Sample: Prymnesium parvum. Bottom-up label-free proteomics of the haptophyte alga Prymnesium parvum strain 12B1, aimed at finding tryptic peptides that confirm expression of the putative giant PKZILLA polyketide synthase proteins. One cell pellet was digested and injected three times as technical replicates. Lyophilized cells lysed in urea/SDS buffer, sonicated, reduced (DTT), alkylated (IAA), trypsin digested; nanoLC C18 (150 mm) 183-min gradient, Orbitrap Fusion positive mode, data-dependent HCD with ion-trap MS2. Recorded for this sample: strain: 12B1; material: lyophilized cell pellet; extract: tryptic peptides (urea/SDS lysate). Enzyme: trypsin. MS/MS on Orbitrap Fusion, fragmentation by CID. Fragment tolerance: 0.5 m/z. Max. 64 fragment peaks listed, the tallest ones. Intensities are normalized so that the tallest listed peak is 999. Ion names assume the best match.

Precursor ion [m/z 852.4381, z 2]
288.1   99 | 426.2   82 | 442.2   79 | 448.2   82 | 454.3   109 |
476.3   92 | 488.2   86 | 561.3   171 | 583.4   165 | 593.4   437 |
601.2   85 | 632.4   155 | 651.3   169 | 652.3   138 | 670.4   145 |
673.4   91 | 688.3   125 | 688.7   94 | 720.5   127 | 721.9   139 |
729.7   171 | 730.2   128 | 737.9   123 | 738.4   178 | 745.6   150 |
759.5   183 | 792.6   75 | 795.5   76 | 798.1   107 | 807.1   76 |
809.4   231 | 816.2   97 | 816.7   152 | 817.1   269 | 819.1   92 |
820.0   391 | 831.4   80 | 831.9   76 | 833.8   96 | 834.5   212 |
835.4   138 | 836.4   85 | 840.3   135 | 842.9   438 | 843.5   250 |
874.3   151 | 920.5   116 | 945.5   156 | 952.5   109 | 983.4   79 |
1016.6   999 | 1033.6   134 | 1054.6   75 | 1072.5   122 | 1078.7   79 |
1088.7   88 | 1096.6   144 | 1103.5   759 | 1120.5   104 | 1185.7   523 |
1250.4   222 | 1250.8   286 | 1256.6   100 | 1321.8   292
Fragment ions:
- y_4+, 476.3
- y_7+, 759.5
- y_9+, 1016.6
- y_10+, 1103.5
- y_11+, 1250.8
- y_12+, 1321.8
- b_5+, 454.3
- b_6+, 601.2
- b_7+, 688.3
- b_9+, 945.5
- b_6-H2O+, 583.4
- b_7-H2O+, 670.4
- a_5+, 426.2
- precursor-H2O++, 843.5
Proposed sequence: TPAIAFSPC(cam)PSVSLTR (strong)
Monoisotopic mass: 1702.8712 Da; Mass error: -5.6 ppm; Share of listed intensity explained: 33%; Bonds covered: 6 of 15; Protein: Uncharacterized protein (AB1Y20_013583, A0AB34IFI7); Protein's organism: Prymnesium parvum; Neutral mass: 1702.862 Da; Order not shown by the fragments: T1-I4, P8-C9, P10-V12, S13-R16